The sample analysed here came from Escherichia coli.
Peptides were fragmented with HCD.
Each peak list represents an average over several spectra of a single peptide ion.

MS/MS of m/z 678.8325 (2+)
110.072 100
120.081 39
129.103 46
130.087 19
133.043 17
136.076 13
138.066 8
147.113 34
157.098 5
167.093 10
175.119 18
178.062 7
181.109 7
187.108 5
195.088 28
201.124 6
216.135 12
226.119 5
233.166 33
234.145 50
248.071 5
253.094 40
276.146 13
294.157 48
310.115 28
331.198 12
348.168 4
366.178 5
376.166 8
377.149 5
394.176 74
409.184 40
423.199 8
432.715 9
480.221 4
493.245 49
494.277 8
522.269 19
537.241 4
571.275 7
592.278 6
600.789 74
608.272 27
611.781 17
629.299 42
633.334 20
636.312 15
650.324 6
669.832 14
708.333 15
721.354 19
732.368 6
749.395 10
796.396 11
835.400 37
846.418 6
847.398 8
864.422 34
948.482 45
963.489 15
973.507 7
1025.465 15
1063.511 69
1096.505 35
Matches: {"VGHDLNLDVC(cam)SK": "99%"}
PTMs: carbamidomethylation on C10
Monoisotopic mass: 1355.6503 Da
Explained intensity: 79%
Bond coverage: 11 of 11
Protein match: Large ribosomal subunit protein bL31 (rpmE, P0A7M9)
Protein's organism: Escherichia coli
Fragment ions:
y1 147.113
y2 234.145
y3 394.176
y4 493.245
y5 608.272
y6 721.354
y7 835.400
y8 948.482
y9 1063.511
y10++ 600.789
y11++ 629.299
b2 157.098
b3 294.157
b4 409.184
b5 522.269
b6 636.312
b7 749.395
b8 864.422
b8++ 432.715
b9 963.489
y1-NH3 130.087
y2-H2O 216.135
y3-H2O 376.166
y3-NH3 377.149
y10-NH3++ 592.278
b3-H2O 276.146
b7-NH3 732.368
b8-H2O 846.418
b8-NH3 847.398
a2 129.103
a5 494.277
precursor-H2O++ 669.832
int GH-CO 167.093
int GH 195.088
int C(cam)S 248.071
int HD 253.094
int GHD 310.115
int HDL 366.178
int GHDL 423.199
int HDLN 480.221
immonium H 110.072
immonium C(cam) 133.043